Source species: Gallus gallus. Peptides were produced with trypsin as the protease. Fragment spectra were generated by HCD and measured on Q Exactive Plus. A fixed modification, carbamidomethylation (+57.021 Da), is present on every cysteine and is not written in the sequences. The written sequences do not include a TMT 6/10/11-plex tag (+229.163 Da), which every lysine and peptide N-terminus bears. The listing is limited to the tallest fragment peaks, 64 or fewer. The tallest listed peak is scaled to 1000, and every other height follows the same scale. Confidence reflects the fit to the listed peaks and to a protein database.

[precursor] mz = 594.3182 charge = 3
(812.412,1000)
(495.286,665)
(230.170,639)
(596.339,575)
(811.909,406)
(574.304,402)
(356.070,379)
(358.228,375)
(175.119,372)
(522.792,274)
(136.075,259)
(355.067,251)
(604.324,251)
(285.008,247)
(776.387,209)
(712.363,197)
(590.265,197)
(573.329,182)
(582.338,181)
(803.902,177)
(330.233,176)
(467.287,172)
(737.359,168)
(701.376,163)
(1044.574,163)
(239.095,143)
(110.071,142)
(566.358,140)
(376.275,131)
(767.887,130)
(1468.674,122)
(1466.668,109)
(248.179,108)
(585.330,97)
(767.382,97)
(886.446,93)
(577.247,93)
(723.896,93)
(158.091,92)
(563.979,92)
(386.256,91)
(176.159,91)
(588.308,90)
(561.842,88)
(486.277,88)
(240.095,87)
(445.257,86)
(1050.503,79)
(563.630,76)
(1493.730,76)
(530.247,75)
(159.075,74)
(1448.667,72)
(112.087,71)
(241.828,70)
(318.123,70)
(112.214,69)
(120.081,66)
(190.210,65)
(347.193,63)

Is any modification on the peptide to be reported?
Nope.

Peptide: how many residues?
It has 11 residues.

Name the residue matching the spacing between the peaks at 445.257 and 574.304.
The separation is 129.047, consistent with glutamate (E) at residue mass 129.043.

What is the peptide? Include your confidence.
  QSEYPKPSACR [0.99]

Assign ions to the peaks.
175.119  y1
590.265  y5
1044.574  y7
522.792  y7 2+
604.324  y8 2+
712.363  y10 2+
358.228  b1
445.257  b2
574.304  b3
737.359  b4
596.339  b6 2+
723.896  b9 2+
158.091  y1-NH3
318.123  y2-NH3
330.233  a1
588.308  parent-H2O 3+
112.087  imm(R-NH3)
136.075  imm(Y)
230.170  whole tag

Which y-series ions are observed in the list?
y1, y5, y7, y8 and y10.

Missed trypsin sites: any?
None.

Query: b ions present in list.
b1, b2, b3, b4, b6 and b9.

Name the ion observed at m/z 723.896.
It is b9 2+ at m/z 723.896: the first 9 residues (QSEYPKPSA), charge 2+.